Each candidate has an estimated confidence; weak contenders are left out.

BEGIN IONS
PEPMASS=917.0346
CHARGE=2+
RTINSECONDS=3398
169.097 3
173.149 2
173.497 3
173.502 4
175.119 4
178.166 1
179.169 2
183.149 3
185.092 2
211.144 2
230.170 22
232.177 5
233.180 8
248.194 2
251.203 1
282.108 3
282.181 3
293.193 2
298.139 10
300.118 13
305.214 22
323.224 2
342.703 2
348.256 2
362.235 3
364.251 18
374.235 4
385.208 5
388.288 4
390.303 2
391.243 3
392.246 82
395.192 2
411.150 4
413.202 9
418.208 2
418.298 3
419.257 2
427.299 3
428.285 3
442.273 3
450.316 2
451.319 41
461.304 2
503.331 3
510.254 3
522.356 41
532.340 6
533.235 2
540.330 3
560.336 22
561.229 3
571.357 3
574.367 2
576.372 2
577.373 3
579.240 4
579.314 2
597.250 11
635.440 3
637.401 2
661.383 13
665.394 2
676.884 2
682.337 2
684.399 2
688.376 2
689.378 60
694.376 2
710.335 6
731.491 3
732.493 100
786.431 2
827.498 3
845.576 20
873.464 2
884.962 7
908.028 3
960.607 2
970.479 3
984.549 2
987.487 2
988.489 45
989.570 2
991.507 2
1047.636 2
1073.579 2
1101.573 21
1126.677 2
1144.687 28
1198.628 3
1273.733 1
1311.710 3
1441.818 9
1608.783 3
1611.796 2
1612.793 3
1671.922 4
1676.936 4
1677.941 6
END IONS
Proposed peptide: [TMTpro]-SPAEPSDIPIAK[TMTpro] - 99%
Elemental formula: C70[13C]14H139N15[15N]4O25; Theoretical neutral mass: 1832.0541 Da; Mass error: +0.3 ppm; Explained intensity: 77%; Cleavages seen: 10 of 11; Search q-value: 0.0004; Protein: Transforming, acidic coiled-coil containing protein 2 (Tacc2, A0A0G2K598); Location: 2220-2231; Protein's organism: Rattus norvegicus; Order not fixed by the main ion series: P2-A3
Fragment ions:
m/z 451.319: y1 +K[TMTpro]
m/z 522.356: y2 +A
m/z 635.440: y3 +I
m/z 732.493: y4 +P
m/z 845.576: y5 +I
m/z 960.607: y6 +D
m/z 1047.636: y7 +S
m/z 1144.687: y8 +P
m/z 1273.733: y9 +E
m/z 1441.818: y11 +PA
m/z 392.246: b1 +[TMTpro]-S
m/z 560.336: b3 +PA
m/z 689.378: b4 +E
m/z 786.431: b5 +P
m/z 873.464: b6 +S
m/z 988.489: b7 +D
m/z 1101.573: b8 +I
m/z 1198.628: b9 +P
m/z 1311.710: b10 +I
m/z 1126.677: y8-H2O
m/z 970.479: b7-H2O
m/z 364.251: a1
m/z 461.304: a2
m/z 532.340: a3
m/z 661.383: a4
m/z 1073.579: a8
m/z 908.028: precursor-H2O++
m/z 169.097: internal-PA
m/z 183.149: internal-IP-CO
m/z 185.092: internal-PS
m/z 211.144: internal-IP
m/z 282.108: internal-PSD-H2O
m/z 282.181: internal-PIA
m/z 298.139: internal-PAE
m/z 300.118: internal-PSD
m/z 395.192: internal-PAEP
m/z 413.202: internal-PSDI
m/z 510.254: internal-PSDIP
m/z 597.250: internal-PAEPSD
m/z 305.214: tag ion

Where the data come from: The biological material was derived from Rattus norvegicus. Experimental condition: material: whole brain. Peptides were generated by digestion with trypsin. The measurements used Orbitrap Fusion as the mass spectrometer and HCD for fragmentation.